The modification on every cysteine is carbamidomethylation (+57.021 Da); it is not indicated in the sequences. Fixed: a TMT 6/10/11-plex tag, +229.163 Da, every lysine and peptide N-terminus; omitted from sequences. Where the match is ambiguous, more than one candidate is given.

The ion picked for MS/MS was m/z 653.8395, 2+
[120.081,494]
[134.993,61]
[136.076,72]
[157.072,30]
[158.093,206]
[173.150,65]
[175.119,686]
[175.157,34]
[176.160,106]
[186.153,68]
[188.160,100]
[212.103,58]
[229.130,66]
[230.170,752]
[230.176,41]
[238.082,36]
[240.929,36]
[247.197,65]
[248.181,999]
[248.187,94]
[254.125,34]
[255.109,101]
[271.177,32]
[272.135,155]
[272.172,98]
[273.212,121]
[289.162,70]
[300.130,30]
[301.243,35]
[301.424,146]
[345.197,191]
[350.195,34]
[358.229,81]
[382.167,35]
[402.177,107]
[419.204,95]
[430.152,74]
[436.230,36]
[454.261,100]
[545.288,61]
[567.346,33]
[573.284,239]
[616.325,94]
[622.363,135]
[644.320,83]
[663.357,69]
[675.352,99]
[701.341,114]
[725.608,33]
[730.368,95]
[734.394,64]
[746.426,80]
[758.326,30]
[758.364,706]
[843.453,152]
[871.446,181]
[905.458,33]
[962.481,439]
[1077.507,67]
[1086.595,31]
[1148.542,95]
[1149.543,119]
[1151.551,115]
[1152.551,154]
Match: DGGNAGGIFNR
Reliability: very high
Other possibilities: none close
Monoisotopic mass: 1305.6629 Da; Mass error: +1.2 ppm; Intensity explained: 56%; Bonds covered: 9 of 10; Protein match: Poly [ADP-ribose] polymerase tankyrase-1 (Tnks, Q6PFX9); Location: 1127-1137; Species: Mus musculus; Observed mass: 1305.664 Da; Residues the ladder does not order: G3-N4
Marked peaks:
175.12 y1+
289.16 y2+
436.23 y3+
663.36 y6+
734.39 y7+
905.46 y9+
962.48 y10+
345.20 b1+
573.28 b4+
644.32 b5+
701.34 b6+
758.36 b7+
871.45 b8+
158.09 y1-NH3+
272.14 y2-NH3+
419.20 y3-NH3+
545.29 a4+
616.33 a5+
730.37 a7+
843.45 a8+
300.13 int(GGNA)
120.08 imm. F
230.17 whole tag

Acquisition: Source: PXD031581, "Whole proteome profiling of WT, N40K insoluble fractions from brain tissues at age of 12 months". Sample origin: Mus musculus. Conditions of this sample: run type: fraction series; material: hippocampus; time: 12 months of age; extract: RIPA-insoluble fraction (8 M urea, 2% SDS); tmt mix: wild type and N40K transgenic; fraction: 36. Peptides were produced with trypsin as the protease. Precursors were fragmented using HCD; instrument: Q Exactive HF.